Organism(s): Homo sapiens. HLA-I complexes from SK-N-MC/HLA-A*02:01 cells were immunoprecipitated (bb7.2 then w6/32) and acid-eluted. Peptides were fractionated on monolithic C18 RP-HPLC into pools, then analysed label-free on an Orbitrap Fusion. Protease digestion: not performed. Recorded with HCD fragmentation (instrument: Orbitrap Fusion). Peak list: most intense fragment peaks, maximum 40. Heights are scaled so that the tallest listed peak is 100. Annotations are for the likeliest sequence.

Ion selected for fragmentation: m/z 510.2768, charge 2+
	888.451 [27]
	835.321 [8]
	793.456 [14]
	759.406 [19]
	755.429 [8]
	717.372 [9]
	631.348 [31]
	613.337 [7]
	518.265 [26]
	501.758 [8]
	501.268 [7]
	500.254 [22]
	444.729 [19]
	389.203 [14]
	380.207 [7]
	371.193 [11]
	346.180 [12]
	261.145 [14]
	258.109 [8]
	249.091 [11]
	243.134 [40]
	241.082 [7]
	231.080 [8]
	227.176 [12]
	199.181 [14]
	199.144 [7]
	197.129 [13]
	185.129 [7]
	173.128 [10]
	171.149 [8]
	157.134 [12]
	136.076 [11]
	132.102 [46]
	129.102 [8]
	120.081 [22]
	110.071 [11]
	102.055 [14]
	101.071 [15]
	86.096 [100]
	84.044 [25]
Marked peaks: 132.102 = y1, 261.145 = y2, 389.203 = y3, 199.144 = b2, 346.180 = b3, 518.265 = b5, 631.348 = b6, 759.406 = b7, 888.451 = b8, 243.134 = y2-H2O, 371.193 = y3-H2O, 500.254 = b5-H2O, 613.337 = b6-H2O, 171.149 = a2, 501.268 = precursor-H2O++, 501.758 = precursor-NH3++, 157.134 = internal-AI-CO, 185.129 = internal-AI, 231.080 = internal-M(ox)T-H2O, 249.091 = internal-M(ox)T, 258.109 = internal-QE, 84.044 = imm E-H2O, 86.096 = imm L/I, 101.071 = imm Q, 102.055 = imm E
Potential peptides: {"VVM(ox)TAIQEL": 0.99}
PTMs: oxidation on M3
Mass error: +2.1 ppm
Matched intensity: 74%
Bond coverage: 6 of 8
Precursor neutral mass: 1018.539 Da
Order not fixed by the main ion series: T4-A5